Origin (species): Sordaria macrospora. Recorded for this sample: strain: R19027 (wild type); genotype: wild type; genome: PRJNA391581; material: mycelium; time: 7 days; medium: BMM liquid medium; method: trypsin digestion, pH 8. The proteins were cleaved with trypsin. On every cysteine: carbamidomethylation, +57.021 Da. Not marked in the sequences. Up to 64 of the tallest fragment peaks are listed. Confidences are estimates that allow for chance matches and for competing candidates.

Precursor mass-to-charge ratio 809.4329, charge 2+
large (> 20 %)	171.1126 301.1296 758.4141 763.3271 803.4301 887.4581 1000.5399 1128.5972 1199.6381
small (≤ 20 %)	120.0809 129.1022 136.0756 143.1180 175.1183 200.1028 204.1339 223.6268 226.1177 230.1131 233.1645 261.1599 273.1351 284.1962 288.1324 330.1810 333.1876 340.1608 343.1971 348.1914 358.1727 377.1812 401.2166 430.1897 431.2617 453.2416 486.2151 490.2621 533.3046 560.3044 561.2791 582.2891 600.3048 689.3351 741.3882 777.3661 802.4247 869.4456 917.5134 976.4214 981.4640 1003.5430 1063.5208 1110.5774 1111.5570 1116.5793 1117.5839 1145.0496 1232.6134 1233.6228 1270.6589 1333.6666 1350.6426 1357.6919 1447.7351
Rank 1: LFSAAQLEPQSLSAR
Est. probability: 99%
Could also be: -
Modifications: none
Elemental formula: C71H116N20O23
Calculated mass: 1616.8522 Da
Error: -0.6 ppm
Intensity explained: 56%
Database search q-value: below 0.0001
Organism: Sordaria macrospora
Observed mass: 1616.851 Da
Fragment matches: {"120.0809": "immonium F", "175.1183": "y1", "200.1028": "int AQ", "226.1177": "int PQ", "230.1131": "int SAA", "233.1645": "a2", "261.1599": "b2", "330.1810": "b3-H2O", "333.1876": "y3", "348.1914": "b3", "358.1727": "int SAAQ", "377.1812": "int FSAA", "401.2166": "b4-H2O", "490.2621": "b5", "533.3046": "y5", "600.3048": "b6-H2O", "741.3882": "y7-NH3", "758.4141": "y7", "869.4456": "y8-H2O", "887.4581": "y8", "1000.5399": "y9", "1110.5774": "y10-H2O", "1128.5972": "y10", "1199.6381": "y11", "1270.6589": "y12", "1357.6919": "y13"}
Apparently also in the isolation window: VALTDNSIIEENLGK, charge 2, m/z 808.43; its peaks: b2 171.1126, y2 204.1339, b3 284.1962, y4 431.2617, y5 560.3044, y7 802.4247